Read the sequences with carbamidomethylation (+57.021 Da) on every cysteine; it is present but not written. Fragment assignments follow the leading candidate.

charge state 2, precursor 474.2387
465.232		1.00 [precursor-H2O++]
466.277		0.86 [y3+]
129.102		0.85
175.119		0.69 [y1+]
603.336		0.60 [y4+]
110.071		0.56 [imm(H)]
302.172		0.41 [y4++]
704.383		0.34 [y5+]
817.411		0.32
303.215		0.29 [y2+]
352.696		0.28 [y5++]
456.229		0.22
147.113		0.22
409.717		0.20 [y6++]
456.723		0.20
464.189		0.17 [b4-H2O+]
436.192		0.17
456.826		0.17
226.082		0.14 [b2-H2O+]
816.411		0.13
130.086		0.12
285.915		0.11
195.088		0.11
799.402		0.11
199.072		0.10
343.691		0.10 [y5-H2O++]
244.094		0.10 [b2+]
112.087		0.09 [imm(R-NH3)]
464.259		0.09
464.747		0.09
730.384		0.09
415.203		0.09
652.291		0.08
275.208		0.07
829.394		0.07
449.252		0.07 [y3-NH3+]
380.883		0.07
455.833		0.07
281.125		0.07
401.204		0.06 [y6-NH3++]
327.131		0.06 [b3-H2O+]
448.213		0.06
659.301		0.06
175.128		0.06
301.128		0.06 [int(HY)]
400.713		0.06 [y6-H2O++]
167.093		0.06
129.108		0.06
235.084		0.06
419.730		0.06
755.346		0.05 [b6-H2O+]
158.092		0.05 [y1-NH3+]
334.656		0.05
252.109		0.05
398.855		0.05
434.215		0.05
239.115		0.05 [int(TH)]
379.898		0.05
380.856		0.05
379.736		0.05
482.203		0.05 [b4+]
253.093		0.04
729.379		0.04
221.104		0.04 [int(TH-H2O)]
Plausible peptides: {"ENTHYKR": 0.99}
Modifications: none; Molecular formula: C40H62N14O13; Theoretical neutral mass: 946.4621 Da; Mass error: +0.8 ppm; Measured neutral mass: 946.463 Da; Peptide ends: one end was not made by the enzyme; Order taken from the database: none

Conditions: Proteolytic enzyme: trypsin. The fragmentation method was HCD, and the measurements were made on Orbitrap Exploris 480.